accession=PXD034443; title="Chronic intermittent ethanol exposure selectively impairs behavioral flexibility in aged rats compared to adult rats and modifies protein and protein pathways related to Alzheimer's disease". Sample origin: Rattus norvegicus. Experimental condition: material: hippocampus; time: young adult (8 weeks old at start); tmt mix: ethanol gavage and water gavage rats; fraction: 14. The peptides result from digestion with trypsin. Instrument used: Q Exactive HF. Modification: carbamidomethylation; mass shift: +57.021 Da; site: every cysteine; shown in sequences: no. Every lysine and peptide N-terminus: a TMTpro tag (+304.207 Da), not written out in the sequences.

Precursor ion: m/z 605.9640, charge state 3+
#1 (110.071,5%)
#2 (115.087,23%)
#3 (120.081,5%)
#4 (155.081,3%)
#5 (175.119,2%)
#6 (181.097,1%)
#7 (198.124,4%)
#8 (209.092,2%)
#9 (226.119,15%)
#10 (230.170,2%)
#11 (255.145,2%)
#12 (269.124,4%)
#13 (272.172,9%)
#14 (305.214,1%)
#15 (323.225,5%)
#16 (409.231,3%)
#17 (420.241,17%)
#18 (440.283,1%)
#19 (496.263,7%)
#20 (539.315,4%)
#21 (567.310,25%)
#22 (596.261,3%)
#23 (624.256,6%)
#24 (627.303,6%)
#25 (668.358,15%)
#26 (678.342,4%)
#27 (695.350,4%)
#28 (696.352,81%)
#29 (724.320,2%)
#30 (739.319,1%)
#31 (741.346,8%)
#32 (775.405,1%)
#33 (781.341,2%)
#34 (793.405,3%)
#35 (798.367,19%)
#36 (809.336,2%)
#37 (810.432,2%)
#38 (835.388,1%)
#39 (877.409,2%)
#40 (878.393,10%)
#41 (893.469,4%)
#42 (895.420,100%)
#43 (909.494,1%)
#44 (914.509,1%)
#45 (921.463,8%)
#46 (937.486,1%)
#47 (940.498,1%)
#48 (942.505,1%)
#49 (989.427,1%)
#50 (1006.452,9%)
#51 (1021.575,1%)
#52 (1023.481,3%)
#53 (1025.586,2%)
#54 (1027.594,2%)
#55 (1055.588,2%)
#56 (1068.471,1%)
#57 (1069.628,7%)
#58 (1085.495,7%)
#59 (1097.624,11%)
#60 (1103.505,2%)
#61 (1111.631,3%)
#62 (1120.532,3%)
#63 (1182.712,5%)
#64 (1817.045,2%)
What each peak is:
y1 175.119
y2 272.172
y3 409.231
y4 496.263
y5 627.303
y6 741.346
y7 798.367
y8 895.420
y9 1023.481
y10 1120.532
b1 420.241
b2 567.310
b3 696.352
b4 793.405
b5 921.463
y2-NH3 255.145
y6-NH3 724.320
y7-NH3 781.341
y8-H2O 877.409
y8-NH3 878.393
y9-NH3 1006.452
y10-NH3 1103.505
b3-H2O 678.342
a2 539.315
a3 668.358
a5 893.469
int. PG 155.081
int. PQ-CO 198.124
int. PQ 226.119
int. PGN 269.124
int. PGNMSH 624.256
immonium H 110.071
immonium F 120.081
whole tag 305.214
Ranking:
1. DFEPQPGNMSHPR [firm]
Calculated monoisotopic mass: 1814.8695 Da; Cleavages seen: 12 of 12; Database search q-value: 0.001; From protein: Ubiquitin carboxyl-terminal hydrolase 7 (Usp7, Q4VSI4); Neutral mass: 1814.870 Da; Stretches of unproven order: none